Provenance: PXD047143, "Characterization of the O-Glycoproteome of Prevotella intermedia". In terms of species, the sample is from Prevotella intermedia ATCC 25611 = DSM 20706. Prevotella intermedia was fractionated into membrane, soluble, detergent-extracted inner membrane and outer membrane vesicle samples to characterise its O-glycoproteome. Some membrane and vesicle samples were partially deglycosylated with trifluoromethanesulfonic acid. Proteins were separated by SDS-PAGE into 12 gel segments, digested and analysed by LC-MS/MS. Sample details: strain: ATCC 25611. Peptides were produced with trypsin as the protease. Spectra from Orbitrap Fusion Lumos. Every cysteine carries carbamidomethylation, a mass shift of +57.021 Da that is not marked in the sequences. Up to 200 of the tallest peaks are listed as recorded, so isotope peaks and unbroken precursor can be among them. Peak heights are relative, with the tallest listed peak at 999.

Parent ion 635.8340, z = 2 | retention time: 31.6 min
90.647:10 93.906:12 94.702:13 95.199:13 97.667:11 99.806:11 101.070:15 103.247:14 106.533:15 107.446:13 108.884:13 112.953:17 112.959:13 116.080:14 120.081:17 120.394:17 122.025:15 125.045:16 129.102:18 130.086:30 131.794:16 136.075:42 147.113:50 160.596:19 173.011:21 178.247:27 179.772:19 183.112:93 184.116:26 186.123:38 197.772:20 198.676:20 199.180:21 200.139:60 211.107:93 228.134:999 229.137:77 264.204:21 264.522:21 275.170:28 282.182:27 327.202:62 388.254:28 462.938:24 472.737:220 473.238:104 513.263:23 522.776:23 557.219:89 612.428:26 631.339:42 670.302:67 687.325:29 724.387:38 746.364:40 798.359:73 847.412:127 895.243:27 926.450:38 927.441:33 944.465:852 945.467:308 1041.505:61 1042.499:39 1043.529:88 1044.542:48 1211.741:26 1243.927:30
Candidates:
1. LNVPTDQDLQK [99%]
Modifications: none
Calculated mass: 1269.6565 Da
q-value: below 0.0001
Measured neutral mass: 1269.653 Da
Order taken from the database: L1-N2, Q7-D8
What each peak is:
101.070 immonium Q
129.102 y1-H2O
130.086 y1-NH3
147.113 y1
200.139 a2
211.107 b2-NH3
228.134 b2
229.137 b2 isotope
275.170 y2
327.202 b3
388.254 y3
472.737 y8++
473.238 y8++ isotope
513.263 y9-H2O++
557.219 int PTDQD
631.339 y5
670.302 int PTDQDL
746.364 y6
847.412 y7
926.450 y8-H2O
927.441 y8-NH3
944.465 y8
945.467 y8 isotope
1043.529 y9